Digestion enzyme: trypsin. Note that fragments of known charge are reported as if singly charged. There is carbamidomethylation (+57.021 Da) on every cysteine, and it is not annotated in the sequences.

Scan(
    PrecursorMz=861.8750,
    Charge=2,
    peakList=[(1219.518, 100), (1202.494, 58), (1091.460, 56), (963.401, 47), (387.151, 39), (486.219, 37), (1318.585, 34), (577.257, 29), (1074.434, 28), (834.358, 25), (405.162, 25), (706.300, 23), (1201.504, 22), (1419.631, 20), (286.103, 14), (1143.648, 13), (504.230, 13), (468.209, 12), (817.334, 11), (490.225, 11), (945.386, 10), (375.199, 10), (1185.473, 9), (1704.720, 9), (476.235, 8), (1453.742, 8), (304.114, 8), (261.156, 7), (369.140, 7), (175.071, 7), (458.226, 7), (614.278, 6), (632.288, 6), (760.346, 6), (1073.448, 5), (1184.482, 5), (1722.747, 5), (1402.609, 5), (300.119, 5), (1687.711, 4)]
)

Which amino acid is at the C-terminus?
K, that is, lysine.

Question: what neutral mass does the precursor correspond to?
1721.735 Da, i.e. (m/z − 1.00728) × 2.

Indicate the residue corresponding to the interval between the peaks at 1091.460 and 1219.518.
Observed difference: 128.058. Matching residue: glutamine (Q). Residue mass: 128.059.

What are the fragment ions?
261.16	y2 +NK
375.20	y3 +N
490.23	y4 +D
577.26	y5 +S
706.30	y6 +E
834.36	y7 +Q
963.40	y8 +E
1091.46	y9 +Q
1219.52	y10 +Q
1318.59	y11 +V
1419.63	y12 +T
175.07	b2 +SS
304.11	b3 +E
405.16	b4 +T
504.23	b5 +V
632.29	b6 +Q
760.35	b7 +Q
817.33	y7-NH3
945.39	y8-H2O
1073.45	y9-H2O
1074.43	y9-NH3
1201.50	y10-H2O
1202.49	y10-NH3
1402.61	y12-NH3
286.10	b3-H2O
387.15	b4-H2O
486.22	b5-H2O
614.28	b6-H2O
476.24	a5
1722.75	p
458.23	internal ETVQ

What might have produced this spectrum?
SSETVQQEQESDNNK
Confidence: near certain, 99%

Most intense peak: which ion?
m/z 1219.518 is labelled y10, which refers to the last 10 residues (QQEQESDNNK), charge 1+.

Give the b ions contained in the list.
b2, b3, b4, b5, b6 and b7.

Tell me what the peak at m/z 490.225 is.
Peak m/z 490.225 -> y4: the last 4 residues (DNNK), charge 1+.

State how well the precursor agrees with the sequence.
A theoretical m/z of 861.8743 puts the error at +0.8 ppm.